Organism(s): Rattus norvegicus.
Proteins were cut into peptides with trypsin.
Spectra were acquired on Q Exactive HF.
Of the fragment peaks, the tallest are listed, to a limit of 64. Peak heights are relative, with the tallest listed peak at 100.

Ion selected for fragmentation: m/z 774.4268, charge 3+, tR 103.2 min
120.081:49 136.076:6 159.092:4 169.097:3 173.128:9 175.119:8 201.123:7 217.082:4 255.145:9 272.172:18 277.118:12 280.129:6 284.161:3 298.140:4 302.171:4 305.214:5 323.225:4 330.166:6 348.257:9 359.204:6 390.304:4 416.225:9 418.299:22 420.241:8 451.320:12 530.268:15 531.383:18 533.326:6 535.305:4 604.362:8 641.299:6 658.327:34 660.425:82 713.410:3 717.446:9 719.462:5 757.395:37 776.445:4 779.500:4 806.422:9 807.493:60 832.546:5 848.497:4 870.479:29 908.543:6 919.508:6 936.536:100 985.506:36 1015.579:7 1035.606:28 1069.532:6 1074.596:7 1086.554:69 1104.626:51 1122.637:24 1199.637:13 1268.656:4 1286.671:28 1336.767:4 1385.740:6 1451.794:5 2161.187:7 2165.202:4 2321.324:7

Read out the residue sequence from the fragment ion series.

The precursor appears at m/z 774.4268 with charge 3+; its neutral mass is 2320.259 Da.

Start at 19.018 (water plus a proton) and follow the y series from the C-terminus:
y1 175.119: +156.101 = R
y2 272.172: +97.053 = P
y3 359.204: +87.032 = S
y4 416.225: +57.021 = G
y5 530.268: +114.043 = N
y6 658.327: +128.059 = Q
y7 757.395: +99.068 = V
y8 870.479: +113.084 = L/I
y9 985.506: +115.027 = D
y10 1086.554: +101.048 = T
y11 1199.637: +113.083 = L/I
y12 1286.671: +87.034 = S
y13 1385.740: +99.069 = V
Mass difference, last y ion to MH+: 935.53 = residues not identified by this step

For the b series, read from the N-terminus and start from a proton (1.007):
b1 418.299: +417.292 = L/I with the terminal +304.21
b2 531.383: +113.084 = L/I
b3 660.425: +129.042 = E
b4 807.493: +147.068 = F
b5 936.536: +129.043 = E
b6 1035.606: +99.070 = V
b7 1122.637: +87.031 = S
b9 1336.767: +214.130 = possibly L/I + T (order not shown)
b10 1451.794: +115.027 = D

The assignment is [+304.2071]-ILEFEVSITDLVQNGSPR, and calculation gives its mass as 2320.260 Da. The steps do not tell L from I, so the letters chosen there are not shown by the ladders.

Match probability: 99%
Fragment annotation: 120.08 imm(F) | 173.13 int. SI-28 | 175.12 y1 | 201.12 int. SI | 217.08 int. TD | 255.15 y2-17 | 272.17 y2 | 277.12 int. EF | 284.16 int. SIT-18 | 302.17 int. SIT | 305.21 cleaved tag | 330.17 int. ITD | 359.20 y3 | 390.30 a1 | 416.23 y4 | 418.30 b1 | 530.27 y5 | 531.38 b2 | 641.30 y6-17 | 658.33 y6 | 660.43 b3 | 757.40 y7 | 779.50 a4 | 807.49 b4 | 870.48 y8 | 908.54 a5 | 936.54 b5 | 985.51 y9 | 1035.61 b6 | 1069.53 y10-17 | 1086.55 y10 | 1104.63 b7-18 | 1122.64 b7 | 1199.64 y11 | 1268.66 y12-18 | 1286.67 y12 | 1336.77 b9 | 1385.74 y13 | 1451.79 b10